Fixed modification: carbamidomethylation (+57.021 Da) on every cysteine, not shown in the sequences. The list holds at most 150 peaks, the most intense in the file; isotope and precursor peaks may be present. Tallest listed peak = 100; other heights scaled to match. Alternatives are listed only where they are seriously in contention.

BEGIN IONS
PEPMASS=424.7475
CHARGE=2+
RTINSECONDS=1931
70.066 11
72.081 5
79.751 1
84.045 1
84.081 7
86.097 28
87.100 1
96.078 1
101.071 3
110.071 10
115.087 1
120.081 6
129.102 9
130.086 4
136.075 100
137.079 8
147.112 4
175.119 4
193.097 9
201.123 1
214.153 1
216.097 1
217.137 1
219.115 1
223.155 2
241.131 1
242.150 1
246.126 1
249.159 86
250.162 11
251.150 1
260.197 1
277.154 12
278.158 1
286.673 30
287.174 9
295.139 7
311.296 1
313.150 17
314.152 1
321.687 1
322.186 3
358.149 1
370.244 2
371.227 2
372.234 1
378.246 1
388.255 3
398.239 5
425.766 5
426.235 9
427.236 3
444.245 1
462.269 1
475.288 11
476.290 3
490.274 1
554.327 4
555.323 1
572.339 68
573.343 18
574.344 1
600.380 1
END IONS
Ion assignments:
70.066 imm(P)
84.045 imm(Q-NH3)
84.081 imm(K-NH3)
86.097 imm(L/I)
87.100 imm(L/I) 13C
101.071 imm(Q)
129.102 y1-H2O
130.086 y1-NH3
136.075 imm(Y)
137.079 imm(Y) 13C
147.112 y1
214.153 internal-QL-CO
216.097 internal-SQ
242.150 internal-QL
249.159 a2
250.162 a2 13C
260.197 y2
277.154 b2
278.158 b2 13C
286.673 y5++
287.174 y5++ 13C
295.139 internal-PSQ-H2O
313.150 internal-PSQ
314.152 internal-PSQ 13C
370.244 y3-H2O
371.227 y3-NH3
372.234 y3-NH3 13C
388.255 y3
426.235 internal-LPSQ
427.236 internal-LPSQ 13C
475.288 y4
476.290 y4 13C
554.327 y5-H2O
572.339 y5
573.343 y5 13C
574.344 y5 13C2
Candidate sequences:
* YLPSQLK (0.99)
PTMs: none
Formula: C40H65N9O11
Calculated mass: 847.4804 Da
Explained intensity: 88%
Bonds covered: 5 of 6
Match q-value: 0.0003
Neutral mass: 847.480 Da

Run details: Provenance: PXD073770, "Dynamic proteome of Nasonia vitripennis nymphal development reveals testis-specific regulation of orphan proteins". Organism(s): Nasonia vitripennis. Proteomic profiling of heads, legs and testes of Nasonia vitripennis males across four successive pupal stages (white, red-eyed white, bicolor, black nymph), with a focus on testis differentiation. Each tissue and stage was sampled as three independent pools of 64 wasps. Cleavage enzyme: trypsin. Spectra from Q Exactive HF.